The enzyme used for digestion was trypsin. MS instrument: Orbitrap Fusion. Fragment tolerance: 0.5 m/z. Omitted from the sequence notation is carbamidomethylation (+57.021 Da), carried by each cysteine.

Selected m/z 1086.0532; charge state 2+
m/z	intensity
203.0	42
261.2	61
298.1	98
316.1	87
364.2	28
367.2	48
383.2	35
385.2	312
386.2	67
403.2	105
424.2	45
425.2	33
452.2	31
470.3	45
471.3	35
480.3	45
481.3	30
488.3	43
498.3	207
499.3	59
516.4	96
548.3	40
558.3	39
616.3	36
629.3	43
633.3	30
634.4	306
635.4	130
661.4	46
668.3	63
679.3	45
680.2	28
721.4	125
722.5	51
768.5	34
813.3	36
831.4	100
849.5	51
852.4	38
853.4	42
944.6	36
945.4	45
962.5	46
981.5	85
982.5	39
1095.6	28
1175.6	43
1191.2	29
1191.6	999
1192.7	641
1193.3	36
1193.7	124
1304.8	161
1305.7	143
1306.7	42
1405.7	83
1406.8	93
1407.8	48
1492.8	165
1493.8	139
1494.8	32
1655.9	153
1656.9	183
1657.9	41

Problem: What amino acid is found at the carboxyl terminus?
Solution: The residue is lysine (K).

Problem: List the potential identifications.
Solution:
1. DSLSIYSTLPIEMSPLYNK (confidence 99%)

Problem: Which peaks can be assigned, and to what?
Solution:
1191.6 → y10
1192.7 → y10 isotope
385.2 → b4-H2O
634.4 → y5
498.3 → b5-H2O
1656.9 → y14 isotope
1492.8 → y13
1304.8 → y11
1655.9 → y14
1305.7 → y11 isotope
1493.8 → y13 isotope
635.4 → y5 isotope
721.4 → y6
403.2 → b4
298.1 → b3-H2O
516.4 → b5
316.1 → b3
981.5 → y8
1405.7 → y12
261.2 → y2
722.5 → y6 isotope
849.5 → b8-H2O
661.4 → b6-H2O
962.5 → b9-H2O
424.2 → y3
679.3 → b6
488.3 → a5
203.0 → b2
982.5 → y8 isotope
852.4 → y7

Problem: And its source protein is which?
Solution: FeS assembly protein SufD (Nmar_0496, A9A1A6), residues 33 to 51.

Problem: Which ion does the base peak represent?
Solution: At m/z 1191.6: y10, corresponding to the last 10 residues (PIEMSPLYNK), charge 1+.